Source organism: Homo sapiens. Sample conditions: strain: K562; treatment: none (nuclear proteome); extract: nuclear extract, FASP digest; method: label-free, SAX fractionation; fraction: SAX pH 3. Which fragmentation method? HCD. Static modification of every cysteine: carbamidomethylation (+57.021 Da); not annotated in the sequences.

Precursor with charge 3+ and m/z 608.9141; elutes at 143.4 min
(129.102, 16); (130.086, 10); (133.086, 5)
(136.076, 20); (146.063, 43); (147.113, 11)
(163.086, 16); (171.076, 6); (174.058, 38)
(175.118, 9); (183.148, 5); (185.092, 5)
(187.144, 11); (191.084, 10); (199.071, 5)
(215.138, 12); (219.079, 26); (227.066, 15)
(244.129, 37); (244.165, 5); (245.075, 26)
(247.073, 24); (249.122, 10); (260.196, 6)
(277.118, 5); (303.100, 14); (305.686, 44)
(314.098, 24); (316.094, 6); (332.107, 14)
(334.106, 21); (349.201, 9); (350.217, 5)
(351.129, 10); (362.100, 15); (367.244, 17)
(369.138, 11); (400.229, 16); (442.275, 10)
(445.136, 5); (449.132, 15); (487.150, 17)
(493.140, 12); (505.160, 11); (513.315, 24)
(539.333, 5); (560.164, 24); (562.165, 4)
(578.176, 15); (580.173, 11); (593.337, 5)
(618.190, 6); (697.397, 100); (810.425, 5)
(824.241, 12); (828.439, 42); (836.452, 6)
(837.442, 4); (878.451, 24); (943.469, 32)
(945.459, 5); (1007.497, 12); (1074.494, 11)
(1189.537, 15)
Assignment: [Acetyl]-MEDSMDMDMSPLRPQ (99%)
Mods: acetylation on the N-terminus
Calculated mass: 1823.7198 Da
Intensity explained: 69%
Backbone bonds with an ion: 12 of 14
Protein: Nucleophosmin (NPM1, P06748)
Position in protein: 1-15
Species: Homo sapiens
Precursor neutral mass: 1823.720 Da
Stretches of unproven order: D3-S4, P14-Q15
Fragment ions:
244.129	y2 +PQ
400.229	y3 +R
513.315	y4 +L
305.686	y5++ +P
697.397	y6 +S
349.201	y6++
828.439	y7 +M
943.469	y8 +D
1074.494	y9 +M
1189.537	y10 +D
174.058	b1 +[Acetyl]-M
303.100	b2 +E
505.160	b4 +DS
593.337	y5-NH3
810.425	y7-H2O
487.150	b4-H2O
618.190	b5-H2O
146.063	a1
185.092	internal SP
191.084	internal SM-CO
219.079	internal SM
227.066	internal ED-H2O
245.075	internal ED
247.073	internal MD
314.098	internal EDS-H2O
316.094	internal DSM-H2O
332.107	internal EDS
334.106	internal DSM
362.100	internal DMD
367.244	internal PLR
449.132	internal DSMD
493.140	internal MDMD